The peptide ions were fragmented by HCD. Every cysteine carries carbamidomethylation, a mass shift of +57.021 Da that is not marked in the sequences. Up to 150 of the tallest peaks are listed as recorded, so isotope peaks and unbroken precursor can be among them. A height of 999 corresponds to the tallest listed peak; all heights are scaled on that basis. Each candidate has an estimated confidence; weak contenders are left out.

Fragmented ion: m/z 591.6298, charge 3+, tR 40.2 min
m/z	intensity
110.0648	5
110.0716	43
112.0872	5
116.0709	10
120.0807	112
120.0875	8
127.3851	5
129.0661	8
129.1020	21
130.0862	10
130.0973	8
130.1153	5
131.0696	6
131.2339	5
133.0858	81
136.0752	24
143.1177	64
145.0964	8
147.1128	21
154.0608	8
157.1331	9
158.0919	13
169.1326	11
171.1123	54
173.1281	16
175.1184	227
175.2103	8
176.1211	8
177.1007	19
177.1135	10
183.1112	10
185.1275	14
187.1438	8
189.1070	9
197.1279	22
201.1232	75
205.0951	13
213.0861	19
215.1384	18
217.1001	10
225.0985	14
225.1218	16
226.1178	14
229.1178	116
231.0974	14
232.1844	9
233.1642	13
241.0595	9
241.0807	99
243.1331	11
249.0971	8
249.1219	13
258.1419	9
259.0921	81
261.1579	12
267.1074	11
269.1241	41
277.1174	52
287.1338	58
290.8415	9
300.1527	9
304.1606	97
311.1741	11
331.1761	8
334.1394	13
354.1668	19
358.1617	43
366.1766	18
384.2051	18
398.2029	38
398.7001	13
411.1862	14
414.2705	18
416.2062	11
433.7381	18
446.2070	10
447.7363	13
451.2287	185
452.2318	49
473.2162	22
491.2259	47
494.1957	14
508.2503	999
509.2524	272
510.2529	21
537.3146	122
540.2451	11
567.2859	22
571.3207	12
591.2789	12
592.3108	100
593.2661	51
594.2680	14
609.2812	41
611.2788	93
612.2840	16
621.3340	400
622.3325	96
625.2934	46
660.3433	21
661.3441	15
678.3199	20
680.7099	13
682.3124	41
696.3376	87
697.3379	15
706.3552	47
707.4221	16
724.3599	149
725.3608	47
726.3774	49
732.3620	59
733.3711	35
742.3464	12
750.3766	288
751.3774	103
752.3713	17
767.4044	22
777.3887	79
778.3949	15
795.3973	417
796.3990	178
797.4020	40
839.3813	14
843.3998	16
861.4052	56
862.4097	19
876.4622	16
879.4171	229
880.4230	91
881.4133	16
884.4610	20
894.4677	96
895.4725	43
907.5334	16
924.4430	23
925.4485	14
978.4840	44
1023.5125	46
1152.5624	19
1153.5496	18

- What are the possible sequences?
  VEHSSALAVEELGFER, probability 0.99

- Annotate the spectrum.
  110.0716 imm. H | 112.0872 imm. R-NH3 | 120.0807 imm. F | 143.1177 internal AV-CO | 157.1331 internal AL-CO | 158.0919 y1-NH3+ | 171.1123 internal AV | 175.1184 y1+ | 176.1211 y1+ 13C | 177.1007 internal GF-CO | 185.1275 internal AL | 201.1232 a2+ | 205.0951 internal GF | 215.1384 internal EL-CO | 225.0985 internal HS | 225.1218 internal EL-H2O | 226.1178 y3++ | 229.1178 b2+ | 231.0974 internal EE-CO | 241.0807 internal EE-H2O | 243.1331 internal EL | 249.0971 internal EH-H2O | 249.1219 internal FE-CO | 259.0921 internal EE | 267.1074 internal EH | 277.1174 internal FE | 287.1338 y2-NH3+ | 300.1527 internal AVE | 304.1606 y2+ | 311.1741 y5++ | 334.1394 internal GFE | 358.1617 internal VEE | 366.1766 b3+ | 398.2029 b8++ | 447.7363 b9++ | 451.2287 y3+ | 452.2318 y3+ 13C | 491.2259 y4-NH3+ | 508.2503 y4+ | 509.2524 y4+ 13C | 510.2529 y4+ 13C2 | 540.2451 b5+ | 593.2661 b6-H2O+ | 594.2680 b6-H2O+ 13C | 611.2788 b6+ | 612.2840 b6+ 13C | 621.3340 y5+ | 622.3325 y5+ 13C | 706.3552 b7-H2O+ | 724.3599 b7+ | 725.3608 b7+ 13C | 732.3620 y6-H2O+ | 733.3711 y6-H2O+ 13C | 750.3766 y6+ | 751.3774 y6+ 13C | 767.4044 a8+ | 777.3887 b8-H2O+ | 778.3949 b8-H2O+ 13C | 795.3973 b8+ | 796.3990 b8+ 13C | 797.4020 b8+ 13C2 | 861.4052 y7-H2O+ | 862.4097 y7-H2O+ 13C | 876.4622 b9-H2O+ | 879.4171 y7+ | 880.4230 y7+ 13C | 894.4677 b9+ | 895.4725 b9+ 13C | 978.4840 y8+ | 1023.5125 b10+